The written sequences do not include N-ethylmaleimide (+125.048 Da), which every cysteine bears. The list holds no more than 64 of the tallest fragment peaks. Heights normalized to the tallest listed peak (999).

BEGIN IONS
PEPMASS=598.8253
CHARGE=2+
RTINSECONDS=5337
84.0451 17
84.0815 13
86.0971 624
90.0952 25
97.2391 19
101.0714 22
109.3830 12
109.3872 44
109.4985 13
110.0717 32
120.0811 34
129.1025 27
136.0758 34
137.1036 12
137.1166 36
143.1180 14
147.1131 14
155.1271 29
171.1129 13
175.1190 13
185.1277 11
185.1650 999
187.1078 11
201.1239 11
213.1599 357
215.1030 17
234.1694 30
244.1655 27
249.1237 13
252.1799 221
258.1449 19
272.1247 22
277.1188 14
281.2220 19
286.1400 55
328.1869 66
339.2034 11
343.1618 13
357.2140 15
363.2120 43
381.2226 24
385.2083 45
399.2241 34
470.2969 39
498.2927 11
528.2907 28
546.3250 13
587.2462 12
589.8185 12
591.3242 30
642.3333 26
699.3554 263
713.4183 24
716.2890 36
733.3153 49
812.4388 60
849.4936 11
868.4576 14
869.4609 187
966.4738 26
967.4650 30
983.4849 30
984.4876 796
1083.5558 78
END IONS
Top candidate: LVDGLGNFEPK(+8)
Chance of being right: 99%
Modifications: a heavy SILAC label on K11 | Monoisotopic mass: 1195.6328 Da | Precursor error: +2.7 ppm | Taxon: Drosophila melanogaster | Measured neutral mass: 1195.636 Da
Peak assignments:
a2: 185.1650
y9: 984.4876
imm(L/I): 86.0971
b2: 213.1599
y6: 699.3554
y2: 252.1799
y8: 869.4609
y10: 1083.5558
b3: 328.1869
y7: 812.4388
internal DGL: 286.1400
b4: 385.2083
y3-H2O: 363.2120
a5: 470.2969
y1-H2O: 137.1166
imm(F): 120.0811
y2-H2O: 234.1694
y9-NH3: 967.4650
y1: 155.1271
y4: 528.2907
y9-H2O: 966.4738
y5: 642.3333
y3: 381.2226
internal VDG: 272.1247
imm(E-H2O): 84.0451
internal VD: 215.1030
a4: 357.2140
internal FE: 277.1188
internal GL-CO: 143.1180
internal FE-CO: 249.1237
internal DGLG: 343.1618
internal GL: 171.1129
p-H2O²⁺: 589.8185
b5: 498.2927
internal VD-CO: 187.1078

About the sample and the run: The specimen is from Drosophila melanogaster. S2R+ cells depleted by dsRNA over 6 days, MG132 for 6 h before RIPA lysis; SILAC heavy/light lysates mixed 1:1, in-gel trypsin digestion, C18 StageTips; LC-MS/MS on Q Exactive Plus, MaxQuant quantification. The sample: strain: S2R+; material: cells; silac mix: Hakai knockdown (heavy) vs lacZ control knockdown (light), forward. Digestion protease: trypsin. Fragmentation: HCD; instrument: Q Exactive Plus.